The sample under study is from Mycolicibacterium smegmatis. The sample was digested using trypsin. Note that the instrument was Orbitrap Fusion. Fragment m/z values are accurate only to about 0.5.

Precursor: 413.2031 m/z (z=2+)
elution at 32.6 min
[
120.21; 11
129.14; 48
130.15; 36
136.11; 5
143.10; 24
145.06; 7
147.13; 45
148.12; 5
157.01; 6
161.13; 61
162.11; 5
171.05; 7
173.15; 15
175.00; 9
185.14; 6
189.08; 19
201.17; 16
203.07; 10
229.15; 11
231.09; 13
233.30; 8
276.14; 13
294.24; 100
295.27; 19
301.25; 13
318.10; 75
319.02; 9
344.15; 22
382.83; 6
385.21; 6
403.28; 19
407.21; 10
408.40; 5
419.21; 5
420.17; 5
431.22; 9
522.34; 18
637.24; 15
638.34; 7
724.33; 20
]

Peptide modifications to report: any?
None to report.

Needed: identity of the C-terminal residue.
Residue: lysine (K).

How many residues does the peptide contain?
Number of residues: 7.

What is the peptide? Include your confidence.
  TSDDIFK (99%)

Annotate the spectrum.
120.21 Imm-F
129.14 y1-H2O
147.13 y1
161.13 a2
171.05 b2-H2O
189.08 b2
276.14 a3 or y2-H2O
294.24 y2
407.21 y3
419.21 b4
522.34 y4
637.24 y5
638.34 y5 iso1
724.33 y6

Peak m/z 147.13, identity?
What appears at m/z 147.13 is y1, namely the last residue (K), charge 1+.

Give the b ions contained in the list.
b2 and b4.